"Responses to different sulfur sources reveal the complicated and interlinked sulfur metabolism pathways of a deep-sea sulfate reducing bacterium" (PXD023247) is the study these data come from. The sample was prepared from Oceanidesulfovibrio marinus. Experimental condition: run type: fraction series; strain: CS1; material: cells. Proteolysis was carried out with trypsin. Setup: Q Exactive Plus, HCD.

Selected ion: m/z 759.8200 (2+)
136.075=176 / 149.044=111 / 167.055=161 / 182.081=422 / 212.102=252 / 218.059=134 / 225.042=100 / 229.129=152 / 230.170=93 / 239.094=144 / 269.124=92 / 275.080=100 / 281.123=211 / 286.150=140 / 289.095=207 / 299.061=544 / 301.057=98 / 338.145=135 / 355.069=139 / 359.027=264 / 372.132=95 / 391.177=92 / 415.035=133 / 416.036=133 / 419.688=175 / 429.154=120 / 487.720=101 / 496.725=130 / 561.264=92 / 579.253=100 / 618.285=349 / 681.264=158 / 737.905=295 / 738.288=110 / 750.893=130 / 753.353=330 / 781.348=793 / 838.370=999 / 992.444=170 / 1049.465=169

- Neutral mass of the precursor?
  From (m/z − 1.00728) × 2 we get 1517.625 Da.

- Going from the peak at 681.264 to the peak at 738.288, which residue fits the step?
  Measured gap 57.024 versus residue mass 57.021: a match to glycine (G).

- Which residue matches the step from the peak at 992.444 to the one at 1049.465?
  A difference of 57.021 is observed; it matches glycine (G), residue mass 57.021.

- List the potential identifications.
  [TMT6plex]-GGC[Carbamidomethyl]GGYGPGGC[Carbamidomethyl]GAY - 0.99

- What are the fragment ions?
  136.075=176 [immonium Y] / 149.044=111 [unknown] / 167.055=161 [unknown] / 182.081=422 [y1] / 212.102=252 [internal GPG] / 218.059=134 [internal GC[Carbamidomethyl]] / 225.042=100 [unknown] / 229.129=152 [unknown] / 230.170=93 [intact tag] / 239.094=144 [unknown] / 269.124=92 [internal GPGG] / 275.080=100 [internal GC[Carbamidomethyl]G] / 281.123=211 [unknown] / 286.150=140 [unknown] / 289.095=207 [internal C[Carbamidomethyl]GA] / 299.061=544 [unknown] / 301.057=98 [unknown] / 338.145=135 [unknown] / 355.069=139 [unknown] / 359.027=264 [unknown] / 372.132=95 [internal PGGC[Carbamidomethyl]] / 391.177=92 [unknown] / 415.035=133 [unknown] / 416.036=133 [unknown] / 419.688=175 [unknown] / 429.154=120 [internal PGGC[Carbamidomethyl]G] / 487.720=101 [unknown] / 496.725=130 [unknown] / 561.264=92 [b4] / 579.253=100 [unknown] / 618.285=349 [b5] / 681.264=158 [y7] / 737.905=295 [unknown] / 738.288=110 [y8] / 750.893=130 [unknown] / 753.353=330 [a6] / 781.348=793 [b6] / 838.370=999 [b7] / 992.444=170 [b9] / 1049.465=169 [b10]

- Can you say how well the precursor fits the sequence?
  Expected m/z 759.8188; deviation +1.6 ppm.

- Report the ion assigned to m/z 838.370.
  m/z 838.370 is b7: the first 7 residues (GGCGGYG), charge 1+.